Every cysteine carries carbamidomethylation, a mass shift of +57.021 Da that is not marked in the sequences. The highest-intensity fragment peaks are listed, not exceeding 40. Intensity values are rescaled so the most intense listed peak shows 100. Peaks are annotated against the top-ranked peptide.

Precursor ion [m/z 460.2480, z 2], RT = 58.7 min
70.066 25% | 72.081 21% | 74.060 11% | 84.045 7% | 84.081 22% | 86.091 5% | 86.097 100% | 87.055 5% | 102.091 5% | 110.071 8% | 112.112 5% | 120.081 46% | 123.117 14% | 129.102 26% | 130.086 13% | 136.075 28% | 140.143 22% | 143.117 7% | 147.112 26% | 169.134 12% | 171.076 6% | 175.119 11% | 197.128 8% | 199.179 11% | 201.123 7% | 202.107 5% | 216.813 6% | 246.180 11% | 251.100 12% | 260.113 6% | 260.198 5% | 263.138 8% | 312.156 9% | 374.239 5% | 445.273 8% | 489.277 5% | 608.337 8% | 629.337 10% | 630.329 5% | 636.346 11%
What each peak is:
ion	m/z
y(1) +K	147.112
y(2) +L	260.198
y(3) +N	374.239
y(4) +A	445.273
y(5) +Y	608.337
b(2) +[Delta:H(2)C(2)]-LG	197.128
b(3) +D	312.156
y(1)-H2O	129.102
y(1)-NH3	130.086
a(1)	112.112
a(2)	169.134
imm. K-NH3	84.081
imm. L/I	86.097
imm. N	87.055
imm. Y	136.075
Best candidate: [Delta:H(2)C(2)]-LGDYANLK, high, 85%
Calculated monoisotopic mass: 918.4811 Da | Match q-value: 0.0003 | From protein: Spectrin alpha chain, erythrocytic 1 (SPTA1, P02549) | Residues: 1496-1503 | Species: Homo sapiens | Precursor neutral mass: 918.481 Da | Stretches of unproven order: L1-G2

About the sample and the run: Derived from Homo sapiens. Wound fluid proteins separated by gel; gel regions excised, reduced, alkylated, in-gel trypsin digested; retention time peptide standards spiked; nano-LC with trap column, 90 min gradient; Q Exactive HF data-dependent acquisition, label-free. The sample: material: wound fluid; clinical group: fingertip amputation wound; treatment: silicone finger cap. The protein sample was treated with trypsin for digestion. Instrument of acquisition: Q Exactive HF.